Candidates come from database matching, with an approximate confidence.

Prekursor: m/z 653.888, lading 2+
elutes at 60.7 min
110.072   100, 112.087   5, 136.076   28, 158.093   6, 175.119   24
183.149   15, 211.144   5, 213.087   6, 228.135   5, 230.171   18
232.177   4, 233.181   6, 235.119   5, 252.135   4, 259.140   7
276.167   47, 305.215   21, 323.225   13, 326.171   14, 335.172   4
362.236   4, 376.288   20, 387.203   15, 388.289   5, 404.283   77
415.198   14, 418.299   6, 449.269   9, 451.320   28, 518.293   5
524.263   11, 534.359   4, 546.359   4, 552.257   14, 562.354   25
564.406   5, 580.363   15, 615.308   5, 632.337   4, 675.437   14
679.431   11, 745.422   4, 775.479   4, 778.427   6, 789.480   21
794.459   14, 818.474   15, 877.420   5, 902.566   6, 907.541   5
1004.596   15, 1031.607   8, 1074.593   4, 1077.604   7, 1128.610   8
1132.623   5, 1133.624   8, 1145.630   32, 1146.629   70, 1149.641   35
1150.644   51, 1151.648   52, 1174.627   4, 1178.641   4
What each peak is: y2+ at 276.17; b3+ at 562.35; y1+ at 175.12; tag ion at 305.22; b5+ at 789.48; y3-H2O+ at 387.20; b4+ at 675.44; b2+ at 449.27; b7+ at 1031.61; y2-NH3+ at 259.14; y1-NH3+ at 158.09; b6+ at 902.57; imm R-NH3 at 112.09; y5-NH3+ at 615.31; y4+ at 518.29; a3+ at 534.36; y6+ at 745.42; y5+ at 632.34; b1+ at 362.24
Proposed sequence: [TMTpro]-GSIINLETR - 99%
Molecular formula: C50[13C]7H100N14[15N]2O18 | Matched intensity: 23% | Bonds covered: 8 of 8 | Precursor neutral mass: 1305.761 Da | Order taken from the database: none

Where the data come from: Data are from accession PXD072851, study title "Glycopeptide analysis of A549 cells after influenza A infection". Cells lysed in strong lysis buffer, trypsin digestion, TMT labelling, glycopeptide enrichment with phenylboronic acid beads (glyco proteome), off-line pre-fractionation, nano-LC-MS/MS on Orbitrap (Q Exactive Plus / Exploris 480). Recorded for this sample: organism: Homo sapiens; influenza A virus; strain: A549; material: cells; fraction: F13. Enzyme used for proteolysis: trypsin. Tandem mass spectra were obtained by HCD.